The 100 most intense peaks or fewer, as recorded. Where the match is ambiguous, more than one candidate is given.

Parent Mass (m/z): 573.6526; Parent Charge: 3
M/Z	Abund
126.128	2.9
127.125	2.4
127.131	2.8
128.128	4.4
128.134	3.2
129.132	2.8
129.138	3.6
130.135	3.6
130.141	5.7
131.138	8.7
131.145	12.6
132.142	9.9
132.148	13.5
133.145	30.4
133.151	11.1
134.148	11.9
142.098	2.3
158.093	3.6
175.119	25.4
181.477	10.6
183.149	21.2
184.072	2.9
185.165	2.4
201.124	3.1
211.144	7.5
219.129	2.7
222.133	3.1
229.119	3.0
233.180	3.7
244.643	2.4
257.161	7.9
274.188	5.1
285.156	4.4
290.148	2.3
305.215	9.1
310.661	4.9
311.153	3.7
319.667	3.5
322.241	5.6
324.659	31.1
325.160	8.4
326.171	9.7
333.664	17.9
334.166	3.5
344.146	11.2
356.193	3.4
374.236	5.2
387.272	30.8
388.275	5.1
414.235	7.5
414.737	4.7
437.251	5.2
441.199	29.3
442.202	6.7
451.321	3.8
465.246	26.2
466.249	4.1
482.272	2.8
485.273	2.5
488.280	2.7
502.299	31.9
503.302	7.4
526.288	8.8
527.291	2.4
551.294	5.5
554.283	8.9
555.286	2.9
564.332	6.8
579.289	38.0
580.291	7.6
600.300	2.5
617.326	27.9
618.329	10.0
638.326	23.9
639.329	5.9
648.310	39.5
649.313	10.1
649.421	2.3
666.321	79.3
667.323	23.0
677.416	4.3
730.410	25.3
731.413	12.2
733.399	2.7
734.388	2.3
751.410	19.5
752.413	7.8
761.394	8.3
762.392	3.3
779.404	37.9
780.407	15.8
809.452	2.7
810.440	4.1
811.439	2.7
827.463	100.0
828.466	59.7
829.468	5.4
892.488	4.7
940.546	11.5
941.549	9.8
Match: [TMTpro]-C[Carbamidomethyl]NSLLPLDDIVR
Assignment confidence: 0.99
Theoretical neutral mass: 1717.9357 Da; Mass error: +0.1 ppm; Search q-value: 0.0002; Order not fixed by the main ion series: none
Labelled peaks: 126.13 -> reporter, 127.13 -> reporter, 127.13 -> reporter, 128.13 -> reporter, 128.13 -> reporter, 129.13 -> reporter, 129.14 -> reporter, 130.14 -> reporter, 130.14 -> reporter, 131.14 -> reporter, 131.15 -> reporter, 132.14 -> reporter, 132.15 -> reporter, 133.15 -> reporter, 133.15 -> reporter, 134.15 -> reporter, 158.09 -> y1-NH3, 175.12 -> y1, 183.15 -> int LP-CO, 201.12 -> int SL, 211.14 -> int LP, 229.12 -> int LD, 257.16 -> y2-NH3, 274.19 -> y2, 305.22 -> cleaved tag, 326.17 -> int PLD, 344.15 -> int LDD, 387.27 -> y3, 388.28 -> y3 M+1, 414.24 -> y7²⁺, 414.74 -> y7²⁺ M+1, 437.25 -> a1, 441.20 -> int PLDD, 442.20 -> int PLDD M+1, 465.25 -> b1, 466.25 -> b1 M+1, 485.27 -> y4-NH3, 502.30 -> y4, 503.30 -> y4 M+1, 551.29 -> a2, 554.28 -> int PLDDI, 555.29 -> int PLDDI M+1, 579.29 -> b2, 580.29 -> b2 M+1, 600.30 -> y5-NH3, 617.33 -> y5, 618.33 -> y5 M+1, 638.33 -> a3, 639.33 -> a3 M+1, 648.31 -> b3-H2O, 649.31 -> b3-H2O M+1, 666.32 -> b3, 667.32 -> b3 M+1, 730.41 -> y6, 731.41 -> y6 M+1, 751.41 -> a4, 752.41 -> a4 M+1, 761.39 -> b4-H2O, 762.39 -> b4-H2O M+1, 779.40 -> b4, 780.41 -> b4 M+1, 809.45 -> y7-H2O, 810.44 -> y7-NH3, 811.44 -> y7-NH3 M+1, 827.46 -> y7, 828.47 -> y7 M+1, 829.47 -> y7 M+2, 892.49 -> b5, 940.55 -> y8, 941.55 -> y8 M+1

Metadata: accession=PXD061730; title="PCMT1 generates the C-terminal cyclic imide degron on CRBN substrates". The study's record names Homo sapiens and Mus musculus. Sample conditions: run type: fraction series; material: hippocampus; tmt channels: wild type and Crbn knockout mice (4 each); fraction: 10. The protease here was trypsin. Spectra from Orbitrap Eclipse, fragmentation method HCD.